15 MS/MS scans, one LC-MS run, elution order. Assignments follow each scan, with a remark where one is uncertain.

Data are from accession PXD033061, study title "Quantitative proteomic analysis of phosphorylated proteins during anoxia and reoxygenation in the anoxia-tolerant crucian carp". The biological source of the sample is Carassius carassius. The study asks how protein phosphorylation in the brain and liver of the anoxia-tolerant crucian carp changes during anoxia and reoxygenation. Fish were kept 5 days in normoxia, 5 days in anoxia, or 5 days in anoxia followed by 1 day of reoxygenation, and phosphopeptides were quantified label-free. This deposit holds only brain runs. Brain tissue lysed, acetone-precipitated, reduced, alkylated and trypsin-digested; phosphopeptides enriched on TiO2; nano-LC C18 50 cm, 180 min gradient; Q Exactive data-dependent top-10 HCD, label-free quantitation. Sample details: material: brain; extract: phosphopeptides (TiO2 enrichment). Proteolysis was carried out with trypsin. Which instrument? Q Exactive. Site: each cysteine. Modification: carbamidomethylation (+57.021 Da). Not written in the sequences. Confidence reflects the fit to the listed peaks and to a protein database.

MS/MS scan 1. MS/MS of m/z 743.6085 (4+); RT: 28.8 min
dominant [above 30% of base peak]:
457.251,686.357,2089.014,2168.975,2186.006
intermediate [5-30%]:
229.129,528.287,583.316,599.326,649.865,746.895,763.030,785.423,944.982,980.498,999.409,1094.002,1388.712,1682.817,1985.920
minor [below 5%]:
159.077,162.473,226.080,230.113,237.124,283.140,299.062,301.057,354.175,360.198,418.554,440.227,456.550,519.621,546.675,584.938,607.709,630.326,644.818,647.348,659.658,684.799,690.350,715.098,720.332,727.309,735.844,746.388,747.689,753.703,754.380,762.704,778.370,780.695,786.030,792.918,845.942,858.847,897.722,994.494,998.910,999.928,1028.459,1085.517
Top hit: KYQNLPAGHRPGS[Phospho]PVSTDSNVSAAPGQR
Reliability: fairly confident, 85%
Protein: Roundabout homolog 1-like isoform X1 (LOC113114762, A0A6P6QWH6); Position in protein: 1496-1523; Precursor neutral mass: 2970.405 Da; Residues whose order the peaks leave open: K1-L5, P6-R10, P11-V15, S16-D18, S19-N20, G26-R28
Peak assignments: internal SA = 159.077; y4 2+ = 229.129; internal SAA = 230.113; internal PGQ = 283.140; internal APGQ = 354.175; y3 = 360.198; y4-NH3 = 440.227; y4 = 457.251; y5 = 528.287; b10 2+ = 583.316; y6 = 599.326; b5-NH3 = 630.326; b5 = 647.348; y7 = 686.357; y8 = 785.423; b15-H3PO4 2+ = 792.918; b19-NH3 2+ = 1028.459; b20 2+ = 1094.002; b13-H3PO4 = 1388.712; b15 = 1682.817; b18 = 1985.920; b20-H3PO4 = 2089.014; b20-H2O = 2168.975

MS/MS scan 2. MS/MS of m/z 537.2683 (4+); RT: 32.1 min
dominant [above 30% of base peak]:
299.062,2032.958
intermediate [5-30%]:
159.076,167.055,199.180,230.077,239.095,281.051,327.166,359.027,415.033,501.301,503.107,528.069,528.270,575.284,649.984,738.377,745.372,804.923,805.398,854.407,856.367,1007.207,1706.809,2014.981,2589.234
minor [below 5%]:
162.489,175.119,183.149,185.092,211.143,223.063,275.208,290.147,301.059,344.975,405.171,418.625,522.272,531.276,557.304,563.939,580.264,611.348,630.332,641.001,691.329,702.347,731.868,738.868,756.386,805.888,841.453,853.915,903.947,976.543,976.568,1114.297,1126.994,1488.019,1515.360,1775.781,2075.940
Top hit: LPSAAPPMHTS[Phospho]PLHQPEKK
Reliability: leaning, 80%
Other candidates: LPSAAPPMHT[Phospho]SPLHQPEKK - doubtful, 10%
The doubt is over which residue is modified.
Protein: LIM and calponin homology domains-containing protein 1a isoform X1 (limch1a, A0A6P6JJ26); Position in protein: 1252-1270; Precursor neutral mass: 2145.044 Da
Peak assignments for the first candidate: a2 = 183.149; b2 = 211.143; y2 = 275.208; internal PSAA = 327.166; y4 = 501.301; y5-H2O = 611.348; y11 2+ = 691.329; y13-H3PO4 2+ = 756.386; y14-H3PO4 2+ = 804.923; y14 2+ = 853.915; y8 = 976.568; y14 = 1706.809; y18-H2O = 2014.981; y18 = 2032.958

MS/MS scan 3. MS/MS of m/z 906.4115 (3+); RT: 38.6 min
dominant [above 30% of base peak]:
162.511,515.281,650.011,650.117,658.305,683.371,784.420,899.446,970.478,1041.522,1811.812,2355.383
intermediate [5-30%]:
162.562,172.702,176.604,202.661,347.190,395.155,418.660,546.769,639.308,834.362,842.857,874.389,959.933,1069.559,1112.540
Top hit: TESKPDPPPTSAS[Phospho]TEAAADTPAPAAEK
Reliability: tentative, 45%
Other candidates: TESKPDPPPTS[Phospho]ASTEAAADTPAPAAEK - doubtful, 35%; TESKPDPPPT[Phospho]SASTEAAADTPAPAAEK - doubtful, 10%
The doubt is over which residue is modified.
Protein: Synaptic vesicle membrane protein VAT-1 homolog (LOC113044145, A0A6P6JIR9); Position in protein: 35-61; Precursor neutral mass: 2716.213 Da
Peak assignments for the first candidate: y3 = 347.190; y5 = 515.281; b13-H3PO4 2+ = 639.308; b6 = 658.305; y7 = 683.371; y8 = 784.420; y17 2+ = 834.362; y9 = 899.446; y10 = 970.478; y11 = 1041.522

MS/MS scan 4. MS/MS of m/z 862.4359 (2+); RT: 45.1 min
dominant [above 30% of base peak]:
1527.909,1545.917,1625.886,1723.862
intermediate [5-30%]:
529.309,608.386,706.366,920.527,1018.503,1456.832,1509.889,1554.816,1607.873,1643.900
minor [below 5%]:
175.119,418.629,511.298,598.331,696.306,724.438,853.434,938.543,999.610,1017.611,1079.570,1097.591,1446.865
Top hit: VAVVRT[Phospho]PPKS[Phospho]PGSLR
Reliability: fairly confident, 85%
Precursor neutral mass: 1722.857 Da; Residues whose order the peaks leave open: V1-T6, P7-K9, P11-L14
Peak assignments: y1 = 175.119; y5-H2O = 511.298; y5 = 529.309; y6-H3PO4 = 598.331; b6-H3PO4 = 608.386; y6 = 696.306; b6 = 706.366; precursor-H2O 2+ = 853.434; y9-H3PO4 = 920.527; y9 = 1018.503; b10-H3PO4 = 1097.591; precursor = 1723.862

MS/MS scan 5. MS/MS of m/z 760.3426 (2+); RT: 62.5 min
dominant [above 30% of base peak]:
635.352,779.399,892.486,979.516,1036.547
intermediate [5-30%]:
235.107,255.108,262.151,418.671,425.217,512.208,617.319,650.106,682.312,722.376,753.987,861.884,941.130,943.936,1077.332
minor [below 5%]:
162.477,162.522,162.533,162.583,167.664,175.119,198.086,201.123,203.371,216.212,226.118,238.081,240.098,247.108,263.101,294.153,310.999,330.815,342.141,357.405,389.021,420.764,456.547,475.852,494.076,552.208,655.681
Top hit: STS[Phospho]QGSIGSPIYSR
Reliability: tentative, 60%
Other candidates: ST[Phospho]SQGSIGSPIYSR - doubtful, 20%; S[Phospho]TSQGSIGSPIYSR - doubtful, 15%
The doubt is over which residue is modified.
Precursor neutral mass: 1518.671 Da
Peak assignments for the first candidate: y1 = 175.119; internal SI = 201.123; y2 = 262.151; y3 = 425.217; y12-H3PO4 2+ = 617.319; y5 = 635.352; y6 = 722.376; y7 = 779.399; y8 = 892.486; y9 = 979.516; y10 = 1036.547

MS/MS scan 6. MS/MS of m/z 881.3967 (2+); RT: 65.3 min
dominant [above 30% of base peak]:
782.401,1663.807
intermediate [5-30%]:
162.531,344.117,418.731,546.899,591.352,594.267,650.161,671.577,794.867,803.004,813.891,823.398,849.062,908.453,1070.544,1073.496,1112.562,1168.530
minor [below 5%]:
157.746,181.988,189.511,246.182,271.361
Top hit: DNNLHPPSES[Phospho]PTFVK
Reliability: leaning, 70%
Other candidates: DNNLHPPS[Phospho]ESPTFVK - doubtful, 20%
The doubt is over which residue is modified.
Protein: Cdc42 effector protein 4-like (LOC113067707, A0A6P6MIR3); Position in protein: 95-109; Precursor neutral mass: 1760.779 Da
Peak assignments for the first candidate: y2 = 246.182; b3 = 344.117; y5 = 591.352; b5 = 594.267; y10-H3PO4 = 1070.544; y10 = 1168.530

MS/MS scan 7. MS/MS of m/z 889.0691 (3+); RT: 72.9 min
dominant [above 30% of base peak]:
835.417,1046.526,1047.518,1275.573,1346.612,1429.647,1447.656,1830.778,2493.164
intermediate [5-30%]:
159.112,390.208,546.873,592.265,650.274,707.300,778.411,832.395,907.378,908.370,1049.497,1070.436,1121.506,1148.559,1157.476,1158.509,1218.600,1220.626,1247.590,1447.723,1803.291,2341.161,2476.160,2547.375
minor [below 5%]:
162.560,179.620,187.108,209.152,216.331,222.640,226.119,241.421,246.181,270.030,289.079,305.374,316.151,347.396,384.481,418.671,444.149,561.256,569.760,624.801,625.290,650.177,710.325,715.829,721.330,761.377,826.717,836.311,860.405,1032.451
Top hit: KYSDVEIPPSATGYSYAEDSDSGAR
Reliability: fairly confident, 90%
Protein: Alpha-adducin (add1, A0A6P6IYB5); Position in protein: 405-429; Precursor neutral mass: 2664.185 Da; Residues whose order the peaks leave open: K1-I7, P8-Y14, S20-D21, S22-R25
Peak assignments: y4 = 390.208; y8 2+ = 418.671; y6 = 592.265; y7 = 707.300; b7 = 835.417; y9 = 907.378; y10 = 1070.436; y11 = 1157.476; y18 = 1830.778

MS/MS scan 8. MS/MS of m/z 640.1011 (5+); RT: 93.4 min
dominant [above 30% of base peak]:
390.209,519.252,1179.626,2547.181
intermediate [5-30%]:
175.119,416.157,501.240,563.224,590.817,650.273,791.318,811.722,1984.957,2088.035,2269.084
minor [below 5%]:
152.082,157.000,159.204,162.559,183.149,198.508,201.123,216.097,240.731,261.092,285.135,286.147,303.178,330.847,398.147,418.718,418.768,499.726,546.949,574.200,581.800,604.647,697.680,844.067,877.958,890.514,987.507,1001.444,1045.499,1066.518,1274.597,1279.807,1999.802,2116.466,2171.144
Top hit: YDHFGGGGPILQLRPHEVDLDDDMESQR
Reliability: fairly confident, 90%
Protein: Nectin cell adhesion molecule 3 (LOC113116417, A0A6P6R5P7); Position in protein: 466-493; Precursor neutral mass: 3195.469 Da; Residues whose order the peaks leave open: Y1-H3, P9-I10, L11-V18, D19-D23
Peak assignments: y1 = 175.119; internal SQ = 216.097; internal ME = 261.092; internal HF = 285.135; y2-NH3 = 286.147; y2 = 303.178; y3 = 390.209; b3-H2O = 398.147; b3 = 416.157; y4-H2O = 501.240; y4 = 519.252; b4 = 563.224; b8 = 791.318; b18 2+ = 987.507; b10 = 1001.444; b23 = 2547.181

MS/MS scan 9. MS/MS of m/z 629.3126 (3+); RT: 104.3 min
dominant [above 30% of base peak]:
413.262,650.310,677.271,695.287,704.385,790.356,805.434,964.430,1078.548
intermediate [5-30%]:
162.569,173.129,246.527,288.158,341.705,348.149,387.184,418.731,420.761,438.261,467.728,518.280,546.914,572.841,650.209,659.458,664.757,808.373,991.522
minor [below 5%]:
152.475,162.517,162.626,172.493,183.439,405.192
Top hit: RGS[Phospho]INSISSVTSVLEEK
Reliability: fairly confident, 85%
Precursor neutral mass: 1884.916 Da; Residues whose order the peaks leave open: R1-S6, S9-V10, S12-V13, E15-K17
Peak assignments: internal SIS = 288.158; b6 2+ = 348.149; y3-H2O = 387.184; y3 = 405.192; y4 = 518.280; b6-H2O = 677.271; b6 = 695.287; y6 = 704.385; b7-H2O = 790.356; y7 = 805.434; b7 = 808.373; b9-H2O = 964.430; y9 = 991.522; y10 = 1078.548

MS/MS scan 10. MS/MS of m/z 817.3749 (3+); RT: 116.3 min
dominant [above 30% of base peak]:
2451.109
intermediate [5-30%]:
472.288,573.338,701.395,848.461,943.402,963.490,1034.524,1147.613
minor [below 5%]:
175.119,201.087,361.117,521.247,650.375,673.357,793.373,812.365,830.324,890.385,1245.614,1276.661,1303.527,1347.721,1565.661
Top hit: LHSS[Phospho]NPNLCAELADFQTPVTR
Reliability: tentative, 50%
Other candidates: LHS[Phospho]SNPNLCAELADFQTPVTR - tentative, 50%
The doubt is over which residue is modified.
Protein: Oxysterol-binding protein (LOC113053492, A0A6P6KPW9); Position in protein: 329-349; Precursor neutral mass: 2449.103 Da
Peak assignments for the first candidate: y1 = 175.119; internal AE = 201.087; internal CAE = 361.117; y4 = 472.288; b5-H3PO4 = 521.247; y5 = 573.338; y6 = 701.395; b7 = 830.324; y7 = 848.461; b8 = 943.402; y8 = 963.490; y9 = 1034.524; y10 = 1147.613; y11 = 1276.661; b11 = 1303.527

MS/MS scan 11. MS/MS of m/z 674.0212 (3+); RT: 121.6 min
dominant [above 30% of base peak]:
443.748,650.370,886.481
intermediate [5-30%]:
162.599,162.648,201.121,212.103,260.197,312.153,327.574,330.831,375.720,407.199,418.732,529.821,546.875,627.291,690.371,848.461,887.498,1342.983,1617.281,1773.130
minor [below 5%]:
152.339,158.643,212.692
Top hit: NPNPNLHSFIPVDLSDLK
Reliability: tentative, 60%
Precursor neutral mass: 2019.042 Da
Peak assignments: b2 = 212.103; y2 = 260.197; internal PVD = 312.153; y8 2+ = 443.748; y6 = 690.371; y8 = 886.481

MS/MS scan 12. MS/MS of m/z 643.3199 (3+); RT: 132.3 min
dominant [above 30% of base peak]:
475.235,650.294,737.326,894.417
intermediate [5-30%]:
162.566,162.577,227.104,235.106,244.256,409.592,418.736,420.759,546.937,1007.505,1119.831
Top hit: APPPLSDTDLAIFDPCAK
Reliability: tentative, 60%
Precursor neutral mass: 1926.938 Da
Peak assignments: y4 = 475.235; y6 = 737.326; b9 = 894.417; b10 = 1007.505

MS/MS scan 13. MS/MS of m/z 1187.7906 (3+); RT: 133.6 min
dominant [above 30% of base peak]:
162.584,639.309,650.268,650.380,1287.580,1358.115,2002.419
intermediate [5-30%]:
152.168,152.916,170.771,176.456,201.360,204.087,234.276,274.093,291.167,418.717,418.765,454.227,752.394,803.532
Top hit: KDDS[Phospho]DDS[Phospho]LVDYGEGGDGQFNEDGSFIGQYSGK
Reliability: doubtful, 25%
Other candidates: KDDSDDS[Phospho]LVDY[Phospho]GEGGDGQFNEDGSFIGQYSGK - doubtful, 10%; KDDS[Phospho]DDSLVDY[Phospho]GEGGDGQFNEDGSFIGQYSGK - doubtful, 10%; KDDSDDS[Phospho]LVDYGEGGDGQFNEDGS[Phospho]FIGQYSGK - doubtful, 5%
The doubt is over which residue is modified.
Precursor neutral mass: 3560.350 Da
Peak assignments for the first candidate: y3 = 291.167; y4 = 454.227; y6 = 639.309; y7 = 752.394; y12 = 1287.580

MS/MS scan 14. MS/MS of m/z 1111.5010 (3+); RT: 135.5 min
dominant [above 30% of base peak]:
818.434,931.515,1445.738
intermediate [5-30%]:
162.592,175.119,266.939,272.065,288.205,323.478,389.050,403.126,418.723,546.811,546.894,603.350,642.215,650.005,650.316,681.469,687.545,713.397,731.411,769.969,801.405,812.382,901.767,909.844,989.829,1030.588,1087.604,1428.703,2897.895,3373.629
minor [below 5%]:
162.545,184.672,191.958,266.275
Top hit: SDS[Phospho]MQQNLLHGYAFSQDENGVLSQSEVIR
Reliability: tentative, 40%
Other candidates: S[Phospho]DSMQQNLLHGYAFSQDENGVLSQSEVIR - doubtful, 30%; SDSMQQNLLHGYAFS[Phospho]QDENGVLSQSEVIR - doubtful, 15%; SDSMQQNLLHGY[Phospho]AFSQDENGVLSQSEVIR - doubtful, 5%
The doubt is over which residue is modified.
Protein: Phospholipid-transporting ATPase (atp8a1, A0A6P6QW64); Position in protein: 1126-1154; Precursor neutral mass: 3331.481 Da
Peak assignments for the first candidate: y1 = 175.119; y2 = 288.205; b4-H3PO4 = 403.126; y5 = 603.350; y6-H2O = 713.397; y6 = 731.411; y7-NH3 = 801.405; y7 = 818.434; y8 = 931.515; y9 = 1030.588; y10 = 1087.604; y13-NH3 = 1428.703; y13 = 1445.738

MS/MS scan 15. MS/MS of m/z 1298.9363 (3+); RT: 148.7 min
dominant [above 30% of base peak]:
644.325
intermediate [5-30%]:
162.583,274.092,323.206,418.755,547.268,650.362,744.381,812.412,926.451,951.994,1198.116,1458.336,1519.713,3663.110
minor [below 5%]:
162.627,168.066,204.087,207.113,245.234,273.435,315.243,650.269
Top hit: AYLGPGSTS[Phospho]PVELITNSTSISGYGSGYQTNPAPPKSES
Reliability: doubtful, 20%
Other candidates: AYLGPGSTSPVELITNSTSIS[Phospho]GYGSGYQTNPAPPKSES - doubtful, 5%; AYLGPGSTSPVELITNSTS[Phospho]ISGYGSGYQTNPAPPKSES - doubtful, 5%; AYLGPGSTSPVELITNS[Phospho]TSISGYGSGYQTNPAPPKSES - doubtful, 5%
The doubt is over which residue is modified.
Precursor neutral mass: 3893.787 Da
Peak assignments for the first candidate: a2 = 207.113; internal PPK = 323.206; y5 = 547.268; y6 = 644.325; y8 = 812.412; y9 = 926.451; y15 = 1519.713